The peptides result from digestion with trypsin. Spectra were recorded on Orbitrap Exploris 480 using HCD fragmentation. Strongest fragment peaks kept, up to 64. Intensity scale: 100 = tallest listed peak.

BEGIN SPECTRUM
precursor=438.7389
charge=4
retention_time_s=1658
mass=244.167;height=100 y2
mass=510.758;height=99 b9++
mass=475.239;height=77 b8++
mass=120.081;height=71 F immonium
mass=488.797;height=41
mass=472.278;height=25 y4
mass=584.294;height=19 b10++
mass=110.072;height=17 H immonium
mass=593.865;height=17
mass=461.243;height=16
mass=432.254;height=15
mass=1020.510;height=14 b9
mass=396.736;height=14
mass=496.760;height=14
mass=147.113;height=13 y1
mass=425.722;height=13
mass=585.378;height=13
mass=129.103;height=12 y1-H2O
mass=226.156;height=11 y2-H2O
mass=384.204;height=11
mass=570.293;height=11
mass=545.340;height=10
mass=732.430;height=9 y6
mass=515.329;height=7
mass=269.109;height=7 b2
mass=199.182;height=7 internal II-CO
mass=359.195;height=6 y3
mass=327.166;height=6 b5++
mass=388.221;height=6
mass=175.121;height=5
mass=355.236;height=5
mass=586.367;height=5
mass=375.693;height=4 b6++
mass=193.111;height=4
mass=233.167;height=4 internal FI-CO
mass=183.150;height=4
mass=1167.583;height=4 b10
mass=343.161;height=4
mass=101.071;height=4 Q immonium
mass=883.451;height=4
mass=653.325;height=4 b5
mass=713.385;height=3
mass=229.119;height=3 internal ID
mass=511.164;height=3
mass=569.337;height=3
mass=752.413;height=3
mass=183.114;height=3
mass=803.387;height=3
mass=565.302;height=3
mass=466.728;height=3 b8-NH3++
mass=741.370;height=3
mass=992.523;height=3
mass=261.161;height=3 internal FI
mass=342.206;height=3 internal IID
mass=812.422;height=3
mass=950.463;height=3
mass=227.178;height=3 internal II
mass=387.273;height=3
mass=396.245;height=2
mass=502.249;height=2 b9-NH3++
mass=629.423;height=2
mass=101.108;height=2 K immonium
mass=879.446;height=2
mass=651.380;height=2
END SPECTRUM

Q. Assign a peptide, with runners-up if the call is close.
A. HMDRLPQAAFIIDPK
P(correct): 99%

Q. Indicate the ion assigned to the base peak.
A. m/z 244.167 is due to y2, that is, the last 2 residues (PK), charge 1+.